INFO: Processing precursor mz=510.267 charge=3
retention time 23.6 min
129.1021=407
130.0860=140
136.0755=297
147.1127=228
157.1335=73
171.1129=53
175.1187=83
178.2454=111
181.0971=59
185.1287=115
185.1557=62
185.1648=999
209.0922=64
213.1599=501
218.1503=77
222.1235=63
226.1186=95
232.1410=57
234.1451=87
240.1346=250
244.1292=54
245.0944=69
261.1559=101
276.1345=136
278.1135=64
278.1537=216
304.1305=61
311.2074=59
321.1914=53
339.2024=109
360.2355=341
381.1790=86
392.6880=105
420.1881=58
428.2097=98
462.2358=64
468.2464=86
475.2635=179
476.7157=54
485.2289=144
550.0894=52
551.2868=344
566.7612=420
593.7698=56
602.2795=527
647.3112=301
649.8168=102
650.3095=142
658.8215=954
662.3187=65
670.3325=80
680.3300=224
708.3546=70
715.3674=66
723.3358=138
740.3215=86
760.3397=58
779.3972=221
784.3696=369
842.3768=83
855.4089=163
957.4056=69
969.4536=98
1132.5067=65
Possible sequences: {"LVLAYNAHGDN(+0.98)KGR": "99%"}
Formula: C66H105N21O21; Intensity explained: 61%; Bonds covered: 12 of 13; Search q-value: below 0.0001; Observed mass: 1527.779 Da
Labelled peaks:
129.1021=407 <unknown>
130.0860=140 <unknown>
136.0755=297 <imm(Y)>
147.1127=228 <unknown>
157.1335=73 <internal LA-CO>
171.1129=53 <unknown>
175.1187=83 <y1>
178.2454=111 <unknown>
181.0971=59 <unknown>
185.1287=115 <internal LA>
185.1557=62 <unknown>
185.1648=999 <a2>
209.0922=64 <unknown>
213.1599=501 <b2>
218.1503=77 <unknown>
222.1235=63 <unknown>
226.1186=95 <unknown>
232.1410=57 <y2>
234.1451=87 <unknown>
240.1346=250 <unknown>
244.1292=54 <internal N(+0.98)K>
245.0944=69 <unknown>
261.1559=101 <unknown>
276.1345=136 <unknown>
278.1135=64 <internal YN>
278.1537=216 <unknown>
304.1305=61 <unknown>
311.2074=59 <unknown>
321.1914=53 <unknown>
339.2024=109 <unknown>
360.2355=341 <y3>
381.1790=86 <unknown>
392.6880=105 <y7^2>
420.1881=58 <internal AYNA>
428.2097=98 <y8^2>
462.2358=64 <internal LAYN>
468.2464=86 <unknown>
475.2635=179 <y4>
476.7157=54 <y9-NH3^2>
485.2289=144 <y9^2>
550.0894=52 <unknown>
551.2868=344 <unknown>
566.7612=420 <y10^2>
593.7698=56 <y11-NH3^2>
602.2795=527 <y11^2>
647.3112=301 <y6>
649.8168=102 <y12-H2O^2>
650.3095=142 <y12-NH3^2>
658.8215=954 <y12^2>
662.3187=65 <unknown>
670.3325=80 <unknown>
680.3300=224 <unknown>
708.3546=70 <y13^2>
715.3674=66 <unknown>
723.3358=138 <unknown>
740.3215=86 <unknown>
760.3397=58 <unknown>
779.3972=221 <unknown>
784.3696=369 <y7>
842.3768=83 <unknown>
855.4089=163 <y8>
957.4056=69 <unknown>
969.4536=98 <y9>
1132.5067=65 <y10>

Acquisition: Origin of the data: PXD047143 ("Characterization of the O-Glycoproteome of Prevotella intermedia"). The sample was taken from Prevotella intermedia ATCC 25611 = DSM 20706. Conditions of this sample: strain: ATCC 25611. The peptides result from digestion with trypsin. Recorded on Orbitrap Fusion Lumos.